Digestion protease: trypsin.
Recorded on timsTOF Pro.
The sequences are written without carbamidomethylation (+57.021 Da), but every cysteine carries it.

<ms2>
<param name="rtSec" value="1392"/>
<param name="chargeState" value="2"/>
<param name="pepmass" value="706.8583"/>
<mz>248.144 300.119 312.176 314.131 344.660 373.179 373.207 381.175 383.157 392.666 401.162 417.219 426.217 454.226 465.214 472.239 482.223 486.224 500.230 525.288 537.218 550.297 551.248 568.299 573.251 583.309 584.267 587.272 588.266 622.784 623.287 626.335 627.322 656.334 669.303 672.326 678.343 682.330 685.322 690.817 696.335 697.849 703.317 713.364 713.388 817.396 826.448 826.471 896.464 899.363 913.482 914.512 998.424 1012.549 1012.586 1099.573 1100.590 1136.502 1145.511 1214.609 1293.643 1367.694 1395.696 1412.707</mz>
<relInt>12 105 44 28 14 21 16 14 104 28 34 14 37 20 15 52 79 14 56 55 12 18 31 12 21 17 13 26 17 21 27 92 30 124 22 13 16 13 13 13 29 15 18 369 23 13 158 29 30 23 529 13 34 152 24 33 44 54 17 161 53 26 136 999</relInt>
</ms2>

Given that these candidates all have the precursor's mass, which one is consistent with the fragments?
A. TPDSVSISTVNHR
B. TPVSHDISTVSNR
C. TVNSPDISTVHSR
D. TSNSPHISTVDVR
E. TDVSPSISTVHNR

A, which is TPDSVSISTVNHR. Matching the b and y ions to the spectrum gives 16 for A, 2 for B, 1 for C, 1 for D and 9 for E.

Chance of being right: 99%
Explained peaks: 300.119 = internal PDS, 312.176 = y2, 314.131 = b3, 383.157 = b4-H2O, 401.162 = b4, 426.217 = y3, 472.239 = a5, 482.223 = b5-H2O, 500.230 = b5, 525.288 = y4, 550.297 = y10++, 587.272 = b6, 626.335 = y5, 656.334 = y12++, 682.330 = b7-H2O, 696.335 = y6-NH3, 697.849 = precursor-H2O++, 713.364 = y6, 826.448 = y7, 896.464 = y8-NH3, 913.482 = y8, 1012.549 = y9, 1099.573 = y10, 1214.609 = y11, 1293.643 = y12-H2O, 1412.707 = precursor